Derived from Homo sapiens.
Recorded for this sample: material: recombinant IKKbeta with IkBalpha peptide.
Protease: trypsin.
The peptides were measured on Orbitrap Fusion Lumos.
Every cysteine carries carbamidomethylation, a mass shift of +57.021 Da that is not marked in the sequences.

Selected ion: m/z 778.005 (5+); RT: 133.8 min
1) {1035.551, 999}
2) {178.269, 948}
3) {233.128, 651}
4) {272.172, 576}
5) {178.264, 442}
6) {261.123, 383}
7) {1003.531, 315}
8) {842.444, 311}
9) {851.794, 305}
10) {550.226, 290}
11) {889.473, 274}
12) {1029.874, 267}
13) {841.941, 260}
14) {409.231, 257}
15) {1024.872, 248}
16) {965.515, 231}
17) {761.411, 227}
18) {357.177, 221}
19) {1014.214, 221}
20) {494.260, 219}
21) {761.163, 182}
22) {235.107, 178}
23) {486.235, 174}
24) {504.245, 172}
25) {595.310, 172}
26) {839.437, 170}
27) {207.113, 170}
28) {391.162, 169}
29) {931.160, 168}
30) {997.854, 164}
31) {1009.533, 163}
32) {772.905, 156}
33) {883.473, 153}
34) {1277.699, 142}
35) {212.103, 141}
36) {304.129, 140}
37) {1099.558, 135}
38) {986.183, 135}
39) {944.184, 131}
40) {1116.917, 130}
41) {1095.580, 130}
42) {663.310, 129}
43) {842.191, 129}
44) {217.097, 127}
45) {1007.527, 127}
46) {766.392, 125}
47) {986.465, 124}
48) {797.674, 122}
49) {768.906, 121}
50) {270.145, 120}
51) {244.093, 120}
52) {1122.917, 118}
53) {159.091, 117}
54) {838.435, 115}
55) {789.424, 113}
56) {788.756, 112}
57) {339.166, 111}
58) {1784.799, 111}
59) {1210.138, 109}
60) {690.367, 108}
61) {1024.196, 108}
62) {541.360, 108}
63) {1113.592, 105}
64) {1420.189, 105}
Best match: FSSSLPYPNNLNSVLAERLEKWLQLM[Oxidation]LMWHPR (0.85) or FSSSLPYPNNLNSVLAERLEKWLQLMLM[Oxidation]WHPR (0.05)
PTMs: oxidation on M26
Molecular formula: C178H273N47O47S2
Share of listed intensity explained: 29%
Bond coverage: 10 of 31
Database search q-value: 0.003
Source protein: Inhibitor of nuclear factor kappa-B kinase subunit beta (IKBKB, O14920)
Location: 255-286
Stretches of unproven order: F1-S2, S3-Y7, P8-L11, N12-V14, L15-Q24, L27-M28, P31-R32
Marked peaks (top candidate): 159.09 (imm(W)) | 207.11 (a2) | 217.10 (b2-H2O) | 235.11 (b2) | 272.17 (y2) | 304.13 (b3-H2O) | 391.16 (b4-H2O) | 409.23 (y3) | 504.25 (b5-H2O) | 595.31 (y4) | 789.42 (y18+++) | 839.44 (y6) | 889.47 (y21+++) | 986.47 (y7) | 1035.55 (y25+++) | 1099.56 (y8)